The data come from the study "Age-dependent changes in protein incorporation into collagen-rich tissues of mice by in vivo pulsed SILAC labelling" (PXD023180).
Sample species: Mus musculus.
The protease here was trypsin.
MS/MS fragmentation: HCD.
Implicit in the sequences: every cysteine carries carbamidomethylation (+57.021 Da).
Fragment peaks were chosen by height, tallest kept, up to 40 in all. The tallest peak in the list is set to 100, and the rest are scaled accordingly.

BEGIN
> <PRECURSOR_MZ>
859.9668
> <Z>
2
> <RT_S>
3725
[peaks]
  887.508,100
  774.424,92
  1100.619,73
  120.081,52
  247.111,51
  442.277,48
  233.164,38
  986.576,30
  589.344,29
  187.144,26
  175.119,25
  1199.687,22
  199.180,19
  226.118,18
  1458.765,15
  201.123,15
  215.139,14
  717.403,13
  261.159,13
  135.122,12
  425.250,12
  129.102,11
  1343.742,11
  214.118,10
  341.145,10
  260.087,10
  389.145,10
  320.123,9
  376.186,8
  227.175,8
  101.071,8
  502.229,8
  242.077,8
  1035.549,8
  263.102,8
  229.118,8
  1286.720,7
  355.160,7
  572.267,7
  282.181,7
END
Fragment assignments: y1 at 175.119, y4 at 442.277, y5 at 589.344, y6 at 717.403, y7 at 774.424, y8 at 887.508, y9 at 986.576, y10 at 1100.619, y11 at 1199.687, y12 at 1286.720, y13 at 1343.742, y14 at 1458.765, b2 at 261.159, b3 at 376.186, y4-NH3 at 425.250, b5-H2O at 502.229, a2 at 233.164, internal VN at 214.118, internal DGS-H2O at 242.077, internal DGS at 260.087, internal FD at 263.102, internal FDG at 320.123, Q immonium at 101.071, F immonium at 120.081
ID: LFDGSVNVLGQFPAVR
Reliability: 99%
Modifications: none | Chemical formula: C79H123N21O22 | Calculated monoisotopic mass: 1717.9152 Da | Matched intensity: 74% | Bond coverage: 12 of 15 | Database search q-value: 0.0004 | Order taken from the database: L1-F2, P13-V15